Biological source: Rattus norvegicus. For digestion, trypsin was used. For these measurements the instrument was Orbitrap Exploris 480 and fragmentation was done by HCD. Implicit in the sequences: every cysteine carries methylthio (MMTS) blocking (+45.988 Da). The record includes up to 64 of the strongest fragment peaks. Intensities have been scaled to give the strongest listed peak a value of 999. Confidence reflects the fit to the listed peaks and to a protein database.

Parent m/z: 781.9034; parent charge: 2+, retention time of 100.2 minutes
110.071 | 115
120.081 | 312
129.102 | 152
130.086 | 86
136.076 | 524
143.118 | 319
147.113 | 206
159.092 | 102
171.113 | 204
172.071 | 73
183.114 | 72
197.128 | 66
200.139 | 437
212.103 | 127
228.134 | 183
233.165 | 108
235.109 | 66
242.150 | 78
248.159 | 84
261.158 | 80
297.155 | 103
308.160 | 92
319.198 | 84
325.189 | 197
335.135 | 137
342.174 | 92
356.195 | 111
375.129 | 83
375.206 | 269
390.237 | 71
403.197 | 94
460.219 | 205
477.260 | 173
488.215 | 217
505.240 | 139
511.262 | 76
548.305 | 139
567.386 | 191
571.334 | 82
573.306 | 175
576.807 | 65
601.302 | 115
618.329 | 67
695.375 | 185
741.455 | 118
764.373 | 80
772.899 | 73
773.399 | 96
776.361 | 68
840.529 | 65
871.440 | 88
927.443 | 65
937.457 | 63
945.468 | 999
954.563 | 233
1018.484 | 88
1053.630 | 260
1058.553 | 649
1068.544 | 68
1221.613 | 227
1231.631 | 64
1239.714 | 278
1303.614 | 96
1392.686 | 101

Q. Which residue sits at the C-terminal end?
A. K, that is, lysine.

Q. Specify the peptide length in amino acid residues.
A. Residue count: 15.

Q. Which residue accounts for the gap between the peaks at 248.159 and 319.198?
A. The gap comes to 71.039. The residue that fits is alanine (A), residue mass 71.037.

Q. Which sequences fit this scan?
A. GLGNYLYSFASAATK, 99%

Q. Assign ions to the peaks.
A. 945.468 y9, 1058.553 y10, 136.076 imm. Y, 200.139 a3, 143.118 a2, 120.081 imm. F, 1221.613 y11, 488.215 b5-17, 147.113 y1, 171.113 b2, 695.375 y7, 228.134 b3, 129.102 y1-18, 548.305 y6, 505.240 b5, 335.135 internal-GNY, 601.302 b6-17, 1392.686 y13, 773.399 precursor-18^2 iso1, 342.174 b4, 130.086 y1-17, 248.159 y2, 319.198 y3, 772.899 precursor-18^2, 172.071 internal-GN, 390.237 y4, 618.329 b6, 235.109 internal-SF

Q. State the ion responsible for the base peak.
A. Ion: y9. m/z: 945.468. Corresponds to the last 9 residues (YSFASAATK), charge 1+.

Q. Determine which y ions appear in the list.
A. y1, y2, y3, y4, y6, y7, y9, y10, y11 and y13.

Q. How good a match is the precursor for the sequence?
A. Referenced to the computed m/z of 781.8961, the error is +9.3 ppm.

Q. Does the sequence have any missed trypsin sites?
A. None.